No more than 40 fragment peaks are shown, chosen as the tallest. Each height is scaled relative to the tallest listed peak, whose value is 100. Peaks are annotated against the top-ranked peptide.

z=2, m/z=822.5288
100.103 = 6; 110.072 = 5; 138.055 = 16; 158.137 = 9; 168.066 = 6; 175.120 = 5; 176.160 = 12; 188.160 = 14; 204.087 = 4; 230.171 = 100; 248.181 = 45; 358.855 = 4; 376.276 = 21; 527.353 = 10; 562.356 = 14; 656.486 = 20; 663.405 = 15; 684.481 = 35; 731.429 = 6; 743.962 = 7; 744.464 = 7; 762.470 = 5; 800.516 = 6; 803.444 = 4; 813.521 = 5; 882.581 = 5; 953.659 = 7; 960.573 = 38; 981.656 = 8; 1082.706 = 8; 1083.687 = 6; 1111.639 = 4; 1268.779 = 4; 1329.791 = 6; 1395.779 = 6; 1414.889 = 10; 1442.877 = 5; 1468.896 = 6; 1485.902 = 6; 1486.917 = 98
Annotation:
376.276: y1 +K(tmt)
562.356: y2 +W
663.405: y3 +T
762.470: y4 +V
960.573: y6 +PT
684.481: b2 +(tmt)-PK(tmt)
882.581: b4 +PT
981.656: b5 +V
1082.706: b6 +T
1268.779: b7 +W
744.464: y4-H2O
656.486: a2
953.659: a5
813.521: prec-H2O++
230.171: whole tag
Peptide call: (tmt)-PK(tmt)PTVTWK(tmt) [99%]
Molecular formula: C70[13C]12H133N14[15N]3O17
Share of listed intensity explained: 49%
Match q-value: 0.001
Order not shown by the fragments: P1-K2, P3-T4

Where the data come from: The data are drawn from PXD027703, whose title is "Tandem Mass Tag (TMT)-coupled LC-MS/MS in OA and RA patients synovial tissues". The sample under study is from Homo sapiens. enzyme=trypsin. Instrument = Q Exactive; fragmentation = HCD.